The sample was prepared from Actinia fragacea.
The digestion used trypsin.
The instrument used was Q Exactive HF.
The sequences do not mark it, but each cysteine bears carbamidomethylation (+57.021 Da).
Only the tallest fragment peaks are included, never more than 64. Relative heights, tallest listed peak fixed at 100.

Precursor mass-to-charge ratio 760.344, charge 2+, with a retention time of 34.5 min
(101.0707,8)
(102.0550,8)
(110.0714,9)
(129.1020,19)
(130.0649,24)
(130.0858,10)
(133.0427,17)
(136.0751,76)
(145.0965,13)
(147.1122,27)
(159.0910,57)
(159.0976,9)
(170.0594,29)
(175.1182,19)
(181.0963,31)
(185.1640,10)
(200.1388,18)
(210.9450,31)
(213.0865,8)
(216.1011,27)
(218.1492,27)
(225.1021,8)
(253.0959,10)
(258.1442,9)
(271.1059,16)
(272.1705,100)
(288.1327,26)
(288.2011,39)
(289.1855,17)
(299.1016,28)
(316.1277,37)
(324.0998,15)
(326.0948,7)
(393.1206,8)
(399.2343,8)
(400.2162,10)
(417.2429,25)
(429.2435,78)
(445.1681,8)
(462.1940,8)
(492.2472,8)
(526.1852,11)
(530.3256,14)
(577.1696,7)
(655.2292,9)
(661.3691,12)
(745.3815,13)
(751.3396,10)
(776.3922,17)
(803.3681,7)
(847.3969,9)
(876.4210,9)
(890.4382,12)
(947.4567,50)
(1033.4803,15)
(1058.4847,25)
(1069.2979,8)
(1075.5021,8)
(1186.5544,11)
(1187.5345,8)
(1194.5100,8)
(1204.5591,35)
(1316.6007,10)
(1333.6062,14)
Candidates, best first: {"WEEQGNDMIQAAK": "secure"}
Mods: none
Elemental formula: C64H98N18O23S
Intensity explained: 41%
Bonds covered: 12 of 12
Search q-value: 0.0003
Source protein: Vinculin (LOC116293823, A0A6P8HPZ5)
Measured neutral mass: 1518.673 Da
Order not fixed by the main ion series: none
Fragment ions: immonium Q = 101.0707, immonium E = 102.0550, y1-H2O = 129.1020, y1-NH3 = 130.0858, y1 = 147.1122, immonium W = 159.0910, y2-H2O = 200.1388, y2 = 218.1492, a2 = 288.1327, y3 = 289.1855, b2 = 316.1277, y4-H2O = 399.2343, y4-NH3 = 400.2162, y4 = 417.2429, b3 = 445.1681, y5 = 530.3256, y6 = 661.3691, precursor-H2O^2 = 751.3396, y7 = 776.3922, y8 = 890.4382, y9 = 947.4567, y10-NH3 = 1058.4847, y10 = 1075.5021, y11-H2O = 1186.5544, y11-NH3 = 1187.5345, y11 = 1204.5591, y12 = 1333.6062